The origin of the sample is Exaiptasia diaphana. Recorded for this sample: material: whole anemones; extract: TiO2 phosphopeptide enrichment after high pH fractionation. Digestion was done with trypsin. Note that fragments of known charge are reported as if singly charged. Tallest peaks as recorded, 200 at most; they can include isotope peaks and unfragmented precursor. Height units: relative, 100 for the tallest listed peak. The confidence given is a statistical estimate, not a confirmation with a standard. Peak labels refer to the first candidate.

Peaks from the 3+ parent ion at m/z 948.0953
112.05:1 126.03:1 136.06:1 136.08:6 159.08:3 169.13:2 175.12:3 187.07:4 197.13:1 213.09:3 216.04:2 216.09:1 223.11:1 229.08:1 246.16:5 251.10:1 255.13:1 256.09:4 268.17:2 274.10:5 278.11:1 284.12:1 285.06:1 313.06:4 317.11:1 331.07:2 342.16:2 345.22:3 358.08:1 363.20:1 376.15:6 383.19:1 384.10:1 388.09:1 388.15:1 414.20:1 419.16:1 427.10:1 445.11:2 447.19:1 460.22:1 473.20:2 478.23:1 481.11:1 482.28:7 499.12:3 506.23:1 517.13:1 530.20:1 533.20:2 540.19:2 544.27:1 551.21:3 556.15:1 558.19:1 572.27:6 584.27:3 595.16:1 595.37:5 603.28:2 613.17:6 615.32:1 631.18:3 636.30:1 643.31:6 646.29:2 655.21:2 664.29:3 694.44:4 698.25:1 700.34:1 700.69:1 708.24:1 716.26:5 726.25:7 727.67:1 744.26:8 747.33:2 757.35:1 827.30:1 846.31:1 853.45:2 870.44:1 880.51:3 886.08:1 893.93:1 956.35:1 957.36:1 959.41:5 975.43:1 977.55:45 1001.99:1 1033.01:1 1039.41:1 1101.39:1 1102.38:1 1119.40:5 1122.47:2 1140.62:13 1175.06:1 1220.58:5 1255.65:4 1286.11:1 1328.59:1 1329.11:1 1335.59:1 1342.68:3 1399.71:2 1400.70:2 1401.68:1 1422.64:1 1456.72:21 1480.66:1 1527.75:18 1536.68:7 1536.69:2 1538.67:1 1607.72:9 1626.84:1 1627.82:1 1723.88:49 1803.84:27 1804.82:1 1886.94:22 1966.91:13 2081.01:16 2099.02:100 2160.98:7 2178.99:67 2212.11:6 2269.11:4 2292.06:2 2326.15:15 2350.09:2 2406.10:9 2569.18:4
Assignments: Imm-Y (136.08), a2 (159.08), PV-CO internal (169.13), y1 (175.12), b2 (187.07), PV internal (197.13), PD internal (213.09), y2 (246.16), b3-H3PO4 (256.09), GLP internal (268.17), YGG internal (278.11), PGE internal (284.12), S[Phospho]Y-H2O internal (313.06), GGSD internal (317.11), S[Phospho]Y internal (331.07), y3 (345.22), PDY internal (376.15), GLPD internal (383.19), S[Phospho]YG internal (388.09), b4-H3PO4 (419.16), S[Phospho]YGG internal (445.11), PDYP internal (473.20), y4 (482.28), b4-H2O (499.12), b4 (517.13), b6-H3PO4 (533.20), b5-H2O (556.15), PDYPV internal (572.27), y5 (595.37), b6-H2O (613.17), b6 (631.18), PDYPVA internal (643.31), b7-H3PO4 (646.29), y6 (694.44), a7 (716.26), b7-H2O (726.25), b7 (744.26), y8 (880.51), y25 3+ (886.08), y9 (977.55), b10-H2O (1101.39), b10 (1119.40), y10 (1140.62), y11 (1255.65), y12 (1342.68), y13 (1399.71), y13 isotope (1400.70), y14 (1456.72), y15 (1527.75), y17 (1723.88), y18 (1886.94), y20-H2O (2081.01), y20 (2099.02), y21 (2212.11), y22 (2269.11), y23 (2326.15)
Peptide call: DAS[Phospho]YGGLPDYPVAGGSDYPGEVLHVAR - 80%; DASY[Phospho]GGLPDYPVAGGSDYPGEVLHVAR - 15%
The peaks do not settle the modification site.
Protein match: Uncharacterized protein (A0A913XSJ2)
Location: 35-61
Taxon: Exaiptasia diaphana
Precursor neutral mass: 2841.264 Da